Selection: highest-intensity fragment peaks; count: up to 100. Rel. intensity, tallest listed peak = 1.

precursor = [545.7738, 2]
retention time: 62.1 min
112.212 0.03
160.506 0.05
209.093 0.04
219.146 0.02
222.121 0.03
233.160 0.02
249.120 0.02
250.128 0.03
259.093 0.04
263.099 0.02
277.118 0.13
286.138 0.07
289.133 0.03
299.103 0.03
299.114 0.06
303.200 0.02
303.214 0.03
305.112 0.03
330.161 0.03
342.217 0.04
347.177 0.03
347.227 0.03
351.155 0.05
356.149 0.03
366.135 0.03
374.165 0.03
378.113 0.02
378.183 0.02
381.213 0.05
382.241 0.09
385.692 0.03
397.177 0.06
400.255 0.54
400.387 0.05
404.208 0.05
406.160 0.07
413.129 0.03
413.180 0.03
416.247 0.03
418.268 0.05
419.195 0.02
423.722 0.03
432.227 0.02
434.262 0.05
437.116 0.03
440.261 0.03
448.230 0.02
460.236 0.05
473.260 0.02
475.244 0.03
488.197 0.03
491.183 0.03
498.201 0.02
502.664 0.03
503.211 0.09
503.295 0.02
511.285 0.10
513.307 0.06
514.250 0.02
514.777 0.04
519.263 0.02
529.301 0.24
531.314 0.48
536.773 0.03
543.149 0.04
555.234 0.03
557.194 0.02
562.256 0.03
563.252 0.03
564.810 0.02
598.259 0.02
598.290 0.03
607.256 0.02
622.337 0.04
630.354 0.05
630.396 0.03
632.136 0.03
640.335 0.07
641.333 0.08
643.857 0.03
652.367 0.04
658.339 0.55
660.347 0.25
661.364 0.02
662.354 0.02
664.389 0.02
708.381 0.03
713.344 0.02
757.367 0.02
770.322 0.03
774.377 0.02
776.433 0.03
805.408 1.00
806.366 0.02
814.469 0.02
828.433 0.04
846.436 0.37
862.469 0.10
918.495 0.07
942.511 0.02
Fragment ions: 303.200 (y3+) | 400.255 (y4+) | 529.301 (y5+) | 658.339 (y6+) | 805.408 (y7+) | 918.495 (y8+) | 286.138 (b3+) | 562.256 (b5+) | 511.285 (y5-H2O+) | 640.335 (y6-H2O+) | 770.322 (b7-H2O+) | 536.773 (p-H2O++) | 406.160 (int FEE) | 503.211 (int FEEP)
Rank 1: DGLFEEPVGK
Confidence: firm
Close rivals: nothing close
PTMs: none
Calculated monoisotopic mass: 1089.5342 Da
Precursor mass error: -1.1 ppm
Cleavages seen: 6 of 9
Protein match: DSC E3 ubiquitin ligase complex subunit 1 (dsc1, O43085)
Protein's organism: Schizosaccharomyces pombe
Precursor neutral mass: 1089.533 Da
Residues whose order the peaks leave open: D1-G2, V8-K10

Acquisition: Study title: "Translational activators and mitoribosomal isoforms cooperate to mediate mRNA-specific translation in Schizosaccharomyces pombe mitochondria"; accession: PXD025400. Organism: Schizosaccharomyces pombe 927. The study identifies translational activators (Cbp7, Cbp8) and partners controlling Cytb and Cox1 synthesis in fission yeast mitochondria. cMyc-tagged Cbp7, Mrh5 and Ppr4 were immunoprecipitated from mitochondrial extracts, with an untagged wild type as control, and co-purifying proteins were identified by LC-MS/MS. The digestion used trypsin. The instrument in this experiment was timsTOF Pro.